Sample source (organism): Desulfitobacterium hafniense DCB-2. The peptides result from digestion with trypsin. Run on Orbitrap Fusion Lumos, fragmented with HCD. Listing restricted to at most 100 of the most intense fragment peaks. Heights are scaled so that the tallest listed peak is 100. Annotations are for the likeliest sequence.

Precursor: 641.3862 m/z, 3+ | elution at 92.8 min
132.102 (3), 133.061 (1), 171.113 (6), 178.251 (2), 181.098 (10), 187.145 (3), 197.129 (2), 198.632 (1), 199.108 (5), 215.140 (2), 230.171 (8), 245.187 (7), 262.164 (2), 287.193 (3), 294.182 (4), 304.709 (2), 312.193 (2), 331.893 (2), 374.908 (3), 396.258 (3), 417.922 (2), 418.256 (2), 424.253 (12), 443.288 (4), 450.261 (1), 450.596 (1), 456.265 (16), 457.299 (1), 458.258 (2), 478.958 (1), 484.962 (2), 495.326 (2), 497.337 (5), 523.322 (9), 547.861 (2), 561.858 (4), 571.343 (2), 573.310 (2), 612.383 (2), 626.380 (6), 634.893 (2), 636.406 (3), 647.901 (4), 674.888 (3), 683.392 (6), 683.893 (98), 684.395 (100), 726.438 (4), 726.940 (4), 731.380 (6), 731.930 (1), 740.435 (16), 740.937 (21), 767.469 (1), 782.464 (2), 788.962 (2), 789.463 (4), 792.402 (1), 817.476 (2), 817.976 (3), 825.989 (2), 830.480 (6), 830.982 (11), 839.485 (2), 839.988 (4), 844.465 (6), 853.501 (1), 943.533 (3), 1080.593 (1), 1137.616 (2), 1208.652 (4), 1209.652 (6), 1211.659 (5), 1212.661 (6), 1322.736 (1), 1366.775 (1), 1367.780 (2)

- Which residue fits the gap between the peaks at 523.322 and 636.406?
  The residue mass of leucine or isoleucine (L/I) is 113.084, which matches the gap of 113.084.

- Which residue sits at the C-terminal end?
  L/I (leucine or isoleucine).

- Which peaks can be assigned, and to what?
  [(132.102, "y1+ +L"), (245.187, "y2+ +L"), (443.288, "y4+ +PT"), (287.193, "b1+ +[TMT6plex]-G"), (424.253, "b2+ +H"), (523.322, "b3+ +V"), (262.164, "b3++"), (636.406, "b4+ +I"), (497.337, "b5++ +K[TMT6plex]"), (561.858, "b6++ +E"), (626.380, "b7++ +E"), (1366.775, "b8+ +D"), (683.893, "b8++"), (740.435, "b9++ +I"), (788.962, "b10++ +P"), (839.485, "b11++ +T"), (674.888, "b8-H2O++"), (830.480, "b11-H2O++"), (396.258, "a2+"), (495.326, "a3+"), (171.113, "internal PT-CO"), (181.098, "internal PT-H2O"), (187.145, "internal TL-CO"), (197.129, "internal TL-H2O"), (199.108, "internal PT"), (215.140, "internal TL"), (294.182, "internal IPT-H2O"), (312.193, "internal IPT"), (731.380, "internal K[TMT6plex]EED"), (230.171, "cleaved tag"), (684.395, "b8++ iso1"), (740.937, "b9++ iso1"), (789.463, "b10++ iso1"), (830.982, "b11-H2O++ iso1"), (1367.780, "b8+ iso1")]

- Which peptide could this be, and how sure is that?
  - [TMT6plex]-GHVIK[TMT6plex]EEDIPTLL	0.99

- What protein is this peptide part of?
  Molybdopterin molybdenumtransferase (Dhaf_2761, B8FWH4), residues 34 to 46.